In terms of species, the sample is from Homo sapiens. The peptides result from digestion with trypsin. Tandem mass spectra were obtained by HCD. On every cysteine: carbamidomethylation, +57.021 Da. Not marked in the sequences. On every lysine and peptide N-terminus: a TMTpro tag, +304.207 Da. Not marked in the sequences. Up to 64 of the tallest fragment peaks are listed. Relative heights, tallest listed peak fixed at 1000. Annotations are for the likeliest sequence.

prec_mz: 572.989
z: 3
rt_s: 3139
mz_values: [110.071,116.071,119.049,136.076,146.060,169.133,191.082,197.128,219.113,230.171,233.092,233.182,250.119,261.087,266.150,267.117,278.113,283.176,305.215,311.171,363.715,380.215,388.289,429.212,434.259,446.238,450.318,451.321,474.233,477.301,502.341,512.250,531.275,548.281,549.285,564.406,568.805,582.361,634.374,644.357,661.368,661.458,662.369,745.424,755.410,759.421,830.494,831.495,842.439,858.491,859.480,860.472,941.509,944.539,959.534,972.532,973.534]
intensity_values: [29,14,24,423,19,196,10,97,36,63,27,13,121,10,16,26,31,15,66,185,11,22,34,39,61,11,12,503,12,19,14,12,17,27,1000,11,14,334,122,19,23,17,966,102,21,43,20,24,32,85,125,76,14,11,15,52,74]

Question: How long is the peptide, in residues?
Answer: Its length is 9 residues.

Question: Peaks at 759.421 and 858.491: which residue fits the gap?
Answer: Observed difference: 99.070. Matching residue: valine (V). Residue mass: 99.068.

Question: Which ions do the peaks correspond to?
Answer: 451.32 [y1 +K], 582.36 [y2 +M], 745.42 [y3 +Y], 434.26 [b1 +E], 549.29 [b2 +D], 662.37 [b3 +I], 759.42 [b4 +P], 858.49 [b5 +V], 972.53 [b6 +N], 842.44 [y4-NH3], 941.51 [y5-NH3], 531.28 [b2-H2O], 644.36 [b3-H2O], 634.37 [a3], 830.49 [a5], 944.54 [a6], 169.13 [int(PV-CO)], 197.13 [int(PV)], 250.12 [int(NY-CO)], 278.11 [int(NY)], 311.17 [int(PVN)], 474.23 [int(PVNY)], 136.08 [immonium Y], 305.22 [cleaved tag]

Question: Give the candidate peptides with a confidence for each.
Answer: EDIPVNYMK
Assignment confidence: high

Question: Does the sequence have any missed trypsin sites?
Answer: Zero.

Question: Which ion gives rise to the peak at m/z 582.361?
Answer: It is y2 at m/z 582.361: the last 2 residues (MK), charge 1+.